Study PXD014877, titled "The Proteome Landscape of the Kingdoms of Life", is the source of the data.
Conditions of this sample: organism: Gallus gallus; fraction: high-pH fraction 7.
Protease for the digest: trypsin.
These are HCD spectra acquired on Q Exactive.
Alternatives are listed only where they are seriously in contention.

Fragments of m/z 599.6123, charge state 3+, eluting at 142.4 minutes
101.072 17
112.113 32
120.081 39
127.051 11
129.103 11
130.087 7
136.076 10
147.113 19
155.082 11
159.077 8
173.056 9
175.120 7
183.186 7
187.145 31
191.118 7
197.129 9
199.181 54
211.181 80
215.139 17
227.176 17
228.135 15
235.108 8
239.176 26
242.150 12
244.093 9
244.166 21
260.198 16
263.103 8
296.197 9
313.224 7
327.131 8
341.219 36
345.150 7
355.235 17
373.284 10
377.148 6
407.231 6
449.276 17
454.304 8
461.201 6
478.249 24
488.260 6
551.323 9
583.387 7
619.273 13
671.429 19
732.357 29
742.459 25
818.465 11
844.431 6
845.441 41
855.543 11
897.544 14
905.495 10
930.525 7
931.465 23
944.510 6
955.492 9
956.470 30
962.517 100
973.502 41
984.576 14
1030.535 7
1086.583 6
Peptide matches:
1. GDAFDFNVSLQDH(+57.02)FK (uncertain, 40%)
2. anything else (uncertain, 60%)
Marked peaks:
101.072	imm Q
120.081	imm F
129.103	y1-H2O
130.087	y1-NH3
147.113	y1
173.056	b2
244.093	b3
488.260	y3
844.431	y6
931.465	y7
1030.535	y8